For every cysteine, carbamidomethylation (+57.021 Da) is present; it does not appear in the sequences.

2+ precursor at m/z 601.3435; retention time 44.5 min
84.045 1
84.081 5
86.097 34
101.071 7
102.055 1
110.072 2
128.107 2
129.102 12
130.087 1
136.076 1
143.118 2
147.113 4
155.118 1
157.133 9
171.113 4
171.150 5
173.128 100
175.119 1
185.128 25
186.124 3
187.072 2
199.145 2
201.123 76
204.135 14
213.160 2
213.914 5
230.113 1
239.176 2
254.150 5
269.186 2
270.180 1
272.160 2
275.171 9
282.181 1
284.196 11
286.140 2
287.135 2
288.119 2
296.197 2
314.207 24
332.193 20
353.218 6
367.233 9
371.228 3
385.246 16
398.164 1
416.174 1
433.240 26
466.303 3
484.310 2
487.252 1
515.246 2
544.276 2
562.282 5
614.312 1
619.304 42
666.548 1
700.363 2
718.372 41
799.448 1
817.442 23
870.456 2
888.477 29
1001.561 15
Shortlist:
- TVIAVVGETGAGK 0.99
Modified residues: none
Formula: C52H92N14O18
Precursor neutral mass: 1200.672 Da
What each peak is:
y1 147.113
y2 204.135
y3 275.171
y4 332.193
y5 433.240
y6 562.282
y7 619.304
y8 718.372
y9 817.442
y10 888.477
y11 1001.561
b2 201.123
b3 314.207
b4 385.246
b5 484.310
y1-H2O 129.102
y1-NH3 130.087
y2-H2O 186.124
y6-H2O 544.276
y8-H2O 700.363
b3-H2O 296.197
b4-H2O 367.233
b5-H2O 466.303
a2 173.128
internal AV-CO 143.118
internal IA-CO 157.133
internal AV 171.113
internal VV-CO 171.150
internal IA 185.128
internal GE 187.072
internal VV 199.145
internal VI 213.160
internal TGA 230.113
internal AVV 270.180
internal VIA 284.196
internal VGE 286.140
internal TGAG 287.135
internal GET 288.119
immonium E-H2O 84.045
immonium K-NH3 84.081
immonium L/I 86.097
immonium E 102.055

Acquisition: Biological source: Dreissena polymorpha. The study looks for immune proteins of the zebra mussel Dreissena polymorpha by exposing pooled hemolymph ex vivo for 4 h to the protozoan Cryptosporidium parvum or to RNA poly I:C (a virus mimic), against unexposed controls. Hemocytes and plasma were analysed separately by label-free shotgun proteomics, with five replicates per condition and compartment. The protein sample was treated with trypsin for digestion. Mass spectrometer: Q Exactive HF.